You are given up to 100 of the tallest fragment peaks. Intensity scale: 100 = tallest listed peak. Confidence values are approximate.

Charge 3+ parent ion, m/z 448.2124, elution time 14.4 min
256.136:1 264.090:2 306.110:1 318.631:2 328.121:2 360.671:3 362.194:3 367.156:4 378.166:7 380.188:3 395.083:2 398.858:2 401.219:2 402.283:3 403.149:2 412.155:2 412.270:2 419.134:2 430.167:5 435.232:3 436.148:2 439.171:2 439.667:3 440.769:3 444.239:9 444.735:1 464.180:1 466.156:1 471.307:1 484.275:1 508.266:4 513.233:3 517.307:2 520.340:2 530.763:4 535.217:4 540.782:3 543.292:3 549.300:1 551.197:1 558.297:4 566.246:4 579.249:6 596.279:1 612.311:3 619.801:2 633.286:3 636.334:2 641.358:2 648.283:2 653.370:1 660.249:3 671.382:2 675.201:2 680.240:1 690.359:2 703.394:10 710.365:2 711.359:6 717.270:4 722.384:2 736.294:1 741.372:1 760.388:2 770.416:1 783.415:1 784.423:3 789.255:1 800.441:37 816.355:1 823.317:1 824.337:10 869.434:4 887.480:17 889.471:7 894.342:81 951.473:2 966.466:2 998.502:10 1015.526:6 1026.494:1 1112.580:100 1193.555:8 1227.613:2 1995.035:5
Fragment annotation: y3 = 402.283; y7-H2O++ = 435.232; y7++ = 444.239; y8++ = 508.266; y4 = 517.307; int PQSPW = 596.279; y5 = 703.394; y6-NH3 = 783.415; y6 = 800.441; y7 = 887.480; y8-NH3 = 998.502; y8 = 1015.526; y9 = 1112.580; y10 = 1227.613
Proposed peptide: DDPQSPWDRVK (99%)
Chemical formula: C58H87N17O20
Error: -11.9 ppm
Share of listed intensity explained: 43%
Observed mass: 1341.615 Da
Specificity: one end was not made by the enzyme
Order not fixed by the main ion series: R9-K11

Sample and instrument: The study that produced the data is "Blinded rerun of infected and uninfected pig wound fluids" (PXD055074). The material is from Sus scrofa domesticus. Experimental condition: material: wound fluid from dressing; time: 24 hours post infection (day 1); extract: endogenous peptides (30 kDa filtrate). The proteins had been digested by trypsin. Measured on timsTOF HT.